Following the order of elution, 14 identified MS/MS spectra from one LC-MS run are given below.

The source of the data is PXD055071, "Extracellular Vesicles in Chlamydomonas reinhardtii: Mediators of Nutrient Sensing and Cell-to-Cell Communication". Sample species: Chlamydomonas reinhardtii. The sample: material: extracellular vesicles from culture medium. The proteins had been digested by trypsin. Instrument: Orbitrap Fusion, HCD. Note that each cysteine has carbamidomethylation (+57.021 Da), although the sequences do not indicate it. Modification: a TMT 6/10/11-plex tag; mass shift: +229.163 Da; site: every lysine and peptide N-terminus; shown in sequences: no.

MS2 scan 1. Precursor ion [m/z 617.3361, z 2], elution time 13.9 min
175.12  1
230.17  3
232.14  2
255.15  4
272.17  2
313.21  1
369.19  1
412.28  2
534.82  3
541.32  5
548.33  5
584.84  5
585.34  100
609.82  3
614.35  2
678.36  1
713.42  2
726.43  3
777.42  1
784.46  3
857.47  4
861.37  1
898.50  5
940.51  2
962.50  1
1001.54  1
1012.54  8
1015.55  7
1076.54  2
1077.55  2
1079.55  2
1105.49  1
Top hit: M[+15.9949]MGIVANPR
P(correct): 85%
Runners-up: none of these (confidence 15%)
Formula: C49[13C]4H93N14[15N]O14S2
Share of listed intensity explained: 72%
Ion assignments:
mz,ion
175.12,y1
272.17,y2
726.43,y7
857.47,y8
678.36,b4
777.42,b5
962.50,b7
255.15,y2-NH3
369.19,y3-NH3
614.35,b4-CH4SO
713.42,b5-CH4SO
784.46,b6-CH4SO
898.50,b7-CH4SO
585.34,precursor-CH4SO^2
230.17,intact tag

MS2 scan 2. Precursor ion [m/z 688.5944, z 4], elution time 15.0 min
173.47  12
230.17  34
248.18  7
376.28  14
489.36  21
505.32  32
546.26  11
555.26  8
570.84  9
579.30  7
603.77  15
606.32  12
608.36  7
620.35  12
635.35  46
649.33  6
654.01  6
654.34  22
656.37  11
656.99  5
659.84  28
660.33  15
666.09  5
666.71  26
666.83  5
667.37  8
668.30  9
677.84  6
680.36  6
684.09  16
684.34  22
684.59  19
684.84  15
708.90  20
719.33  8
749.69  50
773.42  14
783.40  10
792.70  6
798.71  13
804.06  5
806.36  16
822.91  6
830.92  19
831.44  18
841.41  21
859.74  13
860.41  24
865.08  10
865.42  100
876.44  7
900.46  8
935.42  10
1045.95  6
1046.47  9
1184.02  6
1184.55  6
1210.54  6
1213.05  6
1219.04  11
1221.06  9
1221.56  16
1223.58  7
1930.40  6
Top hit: NCSQSERDEFEKYDEK
P(correct): 99%
Formula: C108[13C]12H186N27[15N]3O41S
Share of listed intensity explained: 45%
Protein: Phosphomannomutase (CHLRE_14g626900v5, A0A2K3CYC9)
Ion assignments:
mz,ion
376.28,y1
505.32,y2
620.35,y3
570.84,y5^2
635.35,y6^2
708.90,y7^2
773.42,y8^2
830.92,y9^2
606.32,y10^3
649.33,y11^3
719.33,b4
806.36,b5
935.42,b6
546.26,b7^2
603.77,b8^2
668.30,b9^2
656.99,b12^3
749.69,b14^3
792.70,b15^3
900.46,y10-NH3^2
684.09,precursor-H2O^4
684.34,precursor-NH3^4
230.17,intact tag
684.59,precursor-NH3^4 isotope
684.84,precursor-NH3^4 2nd isotope

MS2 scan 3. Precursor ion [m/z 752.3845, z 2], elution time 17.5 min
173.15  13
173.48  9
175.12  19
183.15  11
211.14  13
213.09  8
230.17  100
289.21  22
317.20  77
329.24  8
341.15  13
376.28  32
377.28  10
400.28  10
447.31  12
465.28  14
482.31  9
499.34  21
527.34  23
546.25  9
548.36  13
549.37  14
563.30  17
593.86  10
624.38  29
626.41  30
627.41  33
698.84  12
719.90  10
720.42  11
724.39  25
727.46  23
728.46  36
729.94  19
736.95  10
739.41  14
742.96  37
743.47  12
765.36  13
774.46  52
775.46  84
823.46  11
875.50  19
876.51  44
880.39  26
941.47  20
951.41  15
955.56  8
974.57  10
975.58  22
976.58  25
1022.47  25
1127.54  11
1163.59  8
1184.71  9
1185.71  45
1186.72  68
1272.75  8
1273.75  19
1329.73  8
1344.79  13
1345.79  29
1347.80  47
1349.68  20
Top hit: FADSDDAAPPIR
P(correct): 90%
Formula: C63[13C]4H103N16[15N]O22
Share of listed intensity explained: 20%
Protein: Protein-serine/threonine kinase (CHLRE_05g241750v5, A8I520)
Ion assignments:
mz,ion
175.12,y1
482.31,y4
624.38,y6
739.41,y7
941.47,y9
1127.54,y11
563.30,b3
765.36,b5
880.39,b6
1022.47,b8
465.28,y4-NH3
230.17,intact tag
Apparently also in the isolation window: SPIVTPETAK, 2+, precursor 750.96. Ions: y1 376.28, y2 447.31, b3 527.34, y3 548.36, b4 626.41, b5 727.46, y5 774.46, y6 875.50, y7 974.57, y9 1184.71

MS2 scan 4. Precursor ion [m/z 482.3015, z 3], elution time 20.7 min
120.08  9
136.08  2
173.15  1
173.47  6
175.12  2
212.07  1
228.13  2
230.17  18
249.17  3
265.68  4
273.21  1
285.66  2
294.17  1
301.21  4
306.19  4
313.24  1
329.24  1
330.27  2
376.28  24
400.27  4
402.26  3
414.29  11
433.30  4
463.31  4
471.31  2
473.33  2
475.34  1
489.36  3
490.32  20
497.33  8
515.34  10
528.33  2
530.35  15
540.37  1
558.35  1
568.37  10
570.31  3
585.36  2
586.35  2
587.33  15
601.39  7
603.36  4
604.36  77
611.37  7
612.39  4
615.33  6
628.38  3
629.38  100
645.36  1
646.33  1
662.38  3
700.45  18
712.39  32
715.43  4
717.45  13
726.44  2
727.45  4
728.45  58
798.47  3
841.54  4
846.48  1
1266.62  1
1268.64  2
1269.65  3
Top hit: AITNVINNK
P(correct): 99%
Formula: C58[13C]8H115N15[15N]2O18
Share of listed intensity explained: 70%
Protein: Adrenodoxin reductase (EZY10, A2PZC1)
Ion assignments:
mz,ion
376.28,y1
490.32,y2
604.36,y3
717.45,y4
301.21,b1
414.29,b2
515.34,b3
629.38,b4
728.45,b5
841.54,b6
586.35,y3-H2O
587.33,y3-NH3
294.17,y3-NH3^2
497.33,b3-H2O
611.37,b4-H2O
273.21,a1
601.39,a4
700.45,a5
228.13,internal-IN
230.17,intact tag

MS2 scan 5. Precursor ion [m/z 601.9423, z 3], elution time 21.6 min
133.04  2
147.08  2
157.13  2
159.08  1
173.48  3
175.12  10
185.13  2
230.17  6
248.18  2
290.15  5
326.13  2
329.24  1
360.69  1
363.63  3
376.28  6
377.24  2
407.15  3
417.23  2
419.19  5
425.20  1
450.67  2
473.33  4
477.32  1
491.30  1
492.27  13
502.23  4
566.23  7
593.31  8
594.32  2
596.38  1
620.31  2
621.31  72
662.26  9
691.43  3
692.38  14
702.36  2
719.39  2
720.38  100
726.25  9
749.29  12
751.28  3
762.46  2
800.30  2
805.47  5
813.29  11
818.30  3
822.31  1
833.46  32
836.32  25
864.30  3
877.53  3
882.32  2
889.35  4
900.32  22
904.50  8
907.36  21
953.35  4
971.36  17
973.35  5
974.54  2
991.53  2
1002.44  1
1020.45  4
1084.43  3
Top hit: FDEVLASSCM[+15.9949]EDR
P(correct): 99%
Formula: C71[13C]4H119N18[15N]O28S2
Share of listed intensity explained: 87%
Protein: Golgi apparatus protein 1 (CHLRE_01g005050v5, A8JFZ2)
Ion assignments:
mz,ion
175.12,y1
290.15,y2
419.19,y3
566.23,y4
726.25,y5
363.63,y5^2
813.29,y6
407.15,y6^2
900.32,y7
450.67,y7^2
971.36,y8
1084.43,y9
377.24,b1
492.27,b2
621.31,b3
720.38,b4
833.46,b5
904.50,b6
991.53,b7
502.23,y4-CH4SO
662.26,y5-CH4SO
749.29,y6-CH4SO
836.32,y7-CH4SO
882.32,y7-H2O
907.36,y8-CH4SO
953.35,y8-H2O
1020.45,y9-CH4SO
702.36,b4-H2O
593.31,a3
692.38,a4
805.47,a5
157.13,internal-LA-CO
159.08,internal-AS
185.13,internal-LA
133.04,Imm-C(cam)
230.17,intact tag

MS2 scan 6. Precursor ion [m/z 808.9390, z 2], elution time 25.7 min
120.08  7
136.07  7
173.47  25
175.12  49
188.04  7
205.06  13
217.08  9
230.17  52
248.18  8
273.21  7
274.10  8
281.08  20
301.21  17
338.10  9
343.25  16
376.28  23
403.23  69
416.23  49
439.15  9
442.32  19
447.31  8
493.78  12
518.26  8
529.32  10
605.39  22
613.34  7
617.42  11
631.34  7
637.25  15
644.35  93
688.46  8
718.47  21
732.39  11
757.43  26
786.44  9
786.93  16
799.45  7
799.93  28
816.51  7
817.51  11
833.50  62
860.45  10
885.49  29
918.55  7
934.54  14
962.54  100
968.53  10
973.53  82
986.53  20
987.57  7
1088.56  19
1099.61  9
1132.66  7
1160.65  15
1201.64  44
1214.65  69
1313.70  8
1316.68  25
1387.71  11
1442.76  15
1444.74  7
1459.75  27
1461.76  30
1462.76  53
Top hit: ADLDLQTLDVER
P(correct): 99%
Formula: C66[13C]4H118N17[15N]O25
Share of listed intensity explained: 53%
Protein: Uncharacterized protein (CHLRE_16g658900v5, A0A2K3CTE7)
Ion assignments:
mz,ion
175.12,y1
403.23,y3
518.26,y4
631.34,y5
732.39,y6
860.45,y7
973.53,y8
1088.56,y9
1201.64,y10
1316.68,y11
301.21,b1
416.23,b2
529.32,b3
644.35,b4
757.43,b5
885.49,b6
986.53,b7
1099.61,b8
1214.65,b9
1313.70,b10
1442.76,b11
968.53,b7-H2O
273.21,a1
799.93,precursor-H2O^2
230.17,intact tag

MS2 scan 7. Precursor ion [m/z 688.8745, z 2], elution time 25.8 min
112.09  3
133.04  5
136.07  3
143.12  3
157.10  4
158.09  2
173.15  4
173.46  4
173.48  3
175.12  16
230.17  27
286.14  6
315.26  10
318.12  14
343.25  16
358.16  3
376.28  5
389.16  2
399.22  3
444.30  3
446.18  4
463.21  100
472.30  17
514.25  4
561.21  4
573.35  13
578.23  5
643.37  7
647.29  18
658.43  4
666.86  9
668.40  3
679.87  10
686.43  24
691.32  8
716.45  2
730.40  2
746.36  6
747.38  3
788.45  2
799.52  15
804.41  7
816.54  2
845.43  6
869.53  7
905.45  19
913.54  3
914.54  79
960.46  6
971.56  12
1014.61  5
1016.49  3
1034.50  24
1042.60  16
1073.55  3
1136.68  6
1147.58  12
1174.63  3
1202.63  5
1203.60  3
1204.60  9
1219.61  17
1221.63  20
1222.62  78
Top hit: LETLIDGACR
P(correct): 99%
Formula: C55[13C]4H102N15[15N]O19S
Share of listed intensity explained: 65%
Protein: Pherophorin domain-containing protein (CHLRE_11g483351v5, A0A2K3D8X3)
Ion assignments:
mz,ion
175.12,y1
463.21,y4
578.23,y5
691.32,y6
804.41,y7
905.45,y8
1034.50,y9
343.25,b1
472.30,b2
573.35,b3
686.43,b4
799.52,b5
914.54,b6
971.56,b7
1042.60,b8
1202.63,b9
158.09,y1-NH3
318.12,y2-NH3
389.16,y3-NH3
446.18,y4-NH3
561.21,y5-NH3
1016.49,y9-H2O
315.26,a1
444.30,a2
1014.61,a8
1174.63,a9
679.87,precursor-H2O^2
286.14,internal-IDG
399.22,internal-LIDG
112.09,Imm-R-NH3
133.04,Imm-C(cam)
230.17,intact tag

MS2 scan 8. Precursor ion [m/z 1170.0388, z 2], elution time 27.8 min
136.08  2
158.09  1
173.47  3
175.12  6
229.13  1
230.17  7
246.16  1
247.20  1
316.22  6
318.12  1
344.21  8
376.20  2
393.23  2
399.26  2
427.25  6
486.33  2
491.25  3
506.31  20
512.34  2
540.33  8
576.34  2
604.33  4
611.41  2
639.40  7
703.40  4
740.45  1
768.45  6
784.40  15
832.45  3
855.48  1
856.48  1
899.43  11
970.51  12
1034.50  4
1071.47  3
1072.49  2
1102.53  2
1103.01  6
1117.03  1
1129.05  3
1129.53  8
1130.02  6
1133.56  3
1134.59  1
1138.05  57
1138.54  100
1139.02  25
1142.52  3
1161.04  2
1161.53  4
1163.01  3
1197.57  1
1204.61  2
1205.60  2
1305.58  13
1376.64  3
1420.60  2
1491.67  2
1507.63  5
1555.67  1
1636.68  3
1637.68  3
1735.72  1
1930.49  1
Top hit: NM[+15.9949]LVESDYAGDDYDLFAR
P(correct): 99%
Formula: C99[13C]4H152N23[15N]O36S
Share of listed intensity explained: 44%
Protein: Large ribosomal subunit protein uL4 C-terminal domain-containing protein (CHLRE_09g397697v5, A8J0I0)
Ion assignments:
mz,ion
175.12,y1
246.16,y2
393.23,y3
506.31,y4
784.40,y6
899.43,y7
1071.47,y9
1142.52,y10
1305.58,y11
1420.60,y12
1507.63,y13
1636.68,y14
1735.72,y15
344.21,b1
491.25,b2
604.33,b3
703.40,b4
832.45,b5
1034.50,b7
1197.57,b8
1555.67,b12
158.09,y1-NH3
229.13,y2-NH3
376.20,y3-NH3
427.25,b2-CH4SO
540.33,b3-CH4SO
639.40,b4-CH4SO
768.45,b5-CH4SO
970.51,b7-CH4SO
1133.56,b8-CH4SO
1491.67,b12-CH4SO
316.22,a1
576.34,a3
1161.04,precursor-H2O^2
1161.53,precursor-NH3^2
136.08,Imm-Y
230.17,intact tag
1637.68,y14 isotope

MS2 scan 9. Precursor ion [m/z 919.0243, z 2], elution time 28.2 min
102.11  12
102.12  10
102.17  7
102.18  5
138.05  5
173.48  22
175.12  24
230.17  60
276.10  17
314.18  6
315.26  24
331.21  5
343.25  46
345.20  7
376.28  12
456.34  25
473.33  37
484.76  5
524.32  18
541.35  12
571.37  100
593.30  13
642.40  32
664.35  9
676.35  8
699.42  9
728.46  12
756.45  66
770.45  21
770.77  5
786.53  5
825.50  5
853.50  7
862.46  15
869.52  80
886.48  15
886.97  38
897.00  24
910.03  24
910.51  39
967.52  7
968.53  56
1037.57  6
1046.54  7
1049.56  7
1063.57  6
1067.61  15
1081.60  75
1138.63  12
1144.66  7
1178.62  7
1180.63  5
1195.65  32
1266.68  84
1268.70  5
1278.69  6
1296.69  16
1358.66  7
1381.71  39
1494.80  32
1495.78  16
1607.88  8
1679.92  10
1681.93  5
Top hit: LLDANPDVAGTPLGVR
P(correct): 99%
Formula: C78[13C]4H138N21[15N]O25
Share of listed intensity explained: 72%
Protein: Pherophorin domain-containing protein (CHLRE_07g325850v5, A0A2K3DJI5)
Ion assignments:
mz,ion
175.12,y1
331.21,y3
541.35,y5
699.42,y7
770.45,y8
869.52,y9
1081.60,y11
1266.68,y13
1381.71,y14
1494.80,y15
343.25,b1
456.34,b2
571.37,b3
642.40,b4
756.45,b5
853.50,b6
968.53,b7
1138.63,b9
1195.65,b10
1296.69,b11
314.18,y3-NH3
524.32,y5-NH3
967.52,y10-NH3
1178.62,b10-NH3
1278.69,b11-H2O
315.26,a1
825.50,a6
1268.70,a11
910.03,precursor-H2O^2
910.51,precursor-NH3^2
230.17,intact tag

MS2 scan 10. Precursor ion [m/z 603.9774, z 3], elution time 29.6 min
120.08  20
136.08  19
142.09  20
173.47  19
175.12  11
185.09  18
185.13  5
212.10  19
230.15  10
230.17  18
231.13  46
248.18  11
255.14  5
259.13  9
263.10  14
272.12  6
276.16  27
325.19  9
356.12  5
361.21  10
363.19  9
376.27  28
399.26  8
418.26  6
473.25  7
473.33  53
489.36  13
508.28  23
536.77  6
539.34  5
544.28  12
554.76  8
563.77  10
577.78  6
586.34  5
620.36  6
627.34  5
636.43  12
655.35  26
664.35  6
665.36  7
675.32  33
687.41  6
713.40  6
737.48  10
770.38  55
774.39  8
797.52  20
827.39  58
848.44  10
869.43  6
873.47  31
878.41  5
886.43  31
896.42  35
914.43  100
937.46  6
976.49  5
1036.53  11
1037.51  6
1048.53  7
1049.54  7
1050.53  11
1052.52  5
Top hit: LGWTADYVMANSPR
P(correct): 90%
Formula: C78[13C]4H125N20[15N]O23S
Share of listed intensity explained: 16%
Protein: Pherophorin domain-containing protein (CHLRE_09g396100v5, A0A2K3DD77)
Ion assignments:
mz,ion
175.12,y1
473.25,y4
544.28,y5
675.32,y6
774.39,y7
937.46,y8
687.41,b4
873.47,b6
1036.53,b7
255.14,y2-NH3
136.08,Imm-Y
230.17,intact tag

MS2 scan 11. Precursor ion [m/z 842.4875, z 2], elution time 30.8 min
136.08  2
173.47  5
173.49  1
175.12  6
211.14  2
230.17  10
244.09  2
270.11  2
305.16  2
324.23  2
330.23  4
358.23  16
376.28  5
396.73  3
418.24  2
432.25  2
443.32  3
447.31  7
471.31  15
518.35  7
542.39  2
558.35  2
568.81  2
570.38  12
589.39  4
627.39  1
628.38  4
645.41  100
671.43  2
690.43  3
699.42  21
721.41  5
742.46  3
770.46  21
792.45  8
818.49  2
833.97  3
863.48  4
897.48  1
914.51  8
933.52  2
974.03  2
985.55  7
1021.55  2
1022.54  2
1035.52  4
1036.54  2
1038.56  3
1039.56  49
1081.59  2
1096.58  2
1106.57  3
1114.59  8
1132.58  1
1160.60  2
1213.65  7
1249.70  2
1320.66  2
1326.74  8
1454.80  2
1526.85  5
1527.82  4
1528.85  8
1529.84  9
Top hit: QLVEAPGDPLLFR
P(correct): 99%
Formula: C75[13C]4H127N18[15N]O21
Share of listed intensity explained: 74%
Protein: Chitinase (CHLRE_10g458350v5, A0A2K3DBP7)
Ion assignments:
mz,ion
175.12,y1
645.41,y5
914.51,y8
985.55,y9
1114.59,y10
1213.65,y11
1326.74,y12
358.23,b1
471.31,b2
570.38,b3
699.42,b4
770.46,b5
1039.56,b8
1249.70,b10
305.16,y2-NH3
418.24,y3-NH3
628.38,y5-NH3
897.48,y8-NH3
1096.58,y10-H2O
1021.55,b8-H2O
1022.54,b8-NH3
330.23,a1
443.32,a2
542.39,a3
671.43,a4
742.46,a5
833.97,precursor-NH3^2
211.14,internal-PL
270.11,internal-PGD
324.23,internal-PLL
230.17,intact tag

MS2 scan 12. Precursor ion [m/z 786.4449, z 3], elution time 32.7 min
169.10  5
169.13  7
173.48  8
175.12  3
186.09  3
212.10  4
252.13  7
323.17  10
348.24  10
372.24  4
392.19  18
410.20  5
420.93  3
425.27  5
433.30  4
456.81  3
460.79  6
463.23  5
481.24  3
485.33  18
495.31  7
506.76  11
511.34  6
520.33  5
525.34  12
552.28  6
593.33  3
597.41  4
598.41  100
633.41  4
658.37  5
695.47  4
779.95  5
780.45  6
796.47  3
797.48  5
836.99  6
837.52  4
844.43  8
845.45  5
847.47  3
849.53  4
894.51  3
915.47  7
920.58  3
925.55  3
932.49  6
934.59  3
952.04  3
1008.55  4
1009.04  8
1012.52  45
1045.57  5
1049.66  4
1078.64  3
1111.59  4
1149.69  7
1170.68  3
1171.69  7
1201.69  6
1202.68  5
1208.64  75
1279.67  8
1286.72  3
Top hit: AALLPPGASAAPVPAGELSPWR
P(correct): 99%
Formula: C106[13C]4H174N27[15N]O29
Share of listed intensity explained: 60%
Protein: Polycystin cation channel PKD1/PKD2 domain-containing protein (CHLRE_13g569550v5, A0A2K3CZJ6)
Ion assignments:
mz,ion
175.12,y1
658.37,y5
844.43,y7
915.47,y8
1012.52,y9
506.76,y9^2
1111.59,y10
1208.64,y11
1279.67,y12
372.24,b2
485.33,b3
598.41,b4
695.47,b5
849.53,b7
920.58,b8
1078.64,b10
1149.69,b11
169.10,internal-AP
252.13,internal-PPG
323.17,internal-PPGA
410.20,internal-PPGAS
481.24,internal-PPGASA

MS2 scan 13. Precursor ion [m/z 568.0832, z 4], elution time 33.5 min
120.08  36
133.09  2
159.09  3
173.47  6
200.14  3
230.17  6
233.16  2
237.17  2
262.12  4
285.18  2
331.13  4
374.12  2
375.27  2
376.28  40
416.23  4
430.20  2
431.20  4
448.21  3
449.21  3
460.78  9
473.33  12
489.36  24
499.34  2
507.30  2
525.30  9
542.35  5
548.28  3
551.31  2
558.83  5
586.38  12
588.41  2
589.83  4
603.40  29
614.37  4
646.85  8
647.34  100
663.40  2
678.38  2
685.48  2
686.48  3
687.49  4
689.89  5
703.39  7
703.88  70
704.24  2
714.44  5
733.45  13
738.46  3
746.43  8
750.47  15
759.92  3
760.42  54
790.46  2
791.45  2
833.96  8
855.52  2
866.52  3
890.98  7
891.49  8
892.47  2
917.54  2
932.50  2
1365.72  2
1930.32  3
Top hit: ADFKEEDLLFNLK
P(correct): 99%
Formula: C97[13C]12H172N19[15N]3O29
Share of listed intensity explained: 75%
Protein: Ribosomal protein (CHLRE_02g088900v5, A8I8Z4)
Ion assignments:
mz,ion
376.28,y1
489.36,y2
603.40,y3
750.47,y4
416.23,b2
460.78,b4^2
525.30,b5^2
589.83,b6^2
647.34,b7^2
703.88,b8^2
760.42,b9^2
833.96,b10^2
890.98,b11^2
586.38,y3-NH3
733.45,y4-NH3
262.12,internal-FN
374.12,internal-EED
120.08,Imm-F
230.17,intact tag

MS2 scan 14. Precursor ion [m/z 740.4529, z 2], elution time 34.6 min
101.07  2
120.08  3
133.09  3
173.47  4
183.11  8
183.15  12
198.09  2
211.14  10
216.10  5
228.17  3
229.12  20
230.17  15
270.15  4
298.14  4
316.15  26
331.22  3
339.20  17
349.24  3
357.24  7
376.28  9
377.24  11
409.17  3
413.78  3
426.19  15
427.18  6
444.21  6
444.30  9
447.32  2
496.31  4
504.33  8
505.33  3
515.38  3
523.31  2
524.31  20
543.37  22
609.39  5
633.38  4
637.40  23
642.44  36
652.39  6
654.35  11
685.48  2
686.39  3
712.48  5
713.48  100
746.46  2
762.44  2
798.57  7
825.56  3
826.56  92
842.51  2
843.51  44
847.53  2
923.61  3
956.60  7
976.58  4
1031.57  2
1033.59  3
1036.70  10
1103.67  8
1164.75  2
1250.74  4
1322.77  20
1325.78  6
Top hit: FFLPLEGAK
P(correct): 99%
Formula: C67[13C]8H116N12[15N]2O16
Share of listed intensity explained: 26%
Protein: Nucleosome assembly protein (CHLRE_02g095082v5, A0A2K3E1Q3)
Ion assignments:
mz,ion
376.28,y1
447.32,y2
504.33,y3
633.38,y4
746.46,y5
843.51,y6
956.60,y7
1103.67,y8
377.24,b1
524.31,b2
637.40,b3
847.53,b5
976.58,b6
1033.59,b7
349.24,a1
496.31,a2
609.39,a3
120.08,Imm-F
230.17,intact tag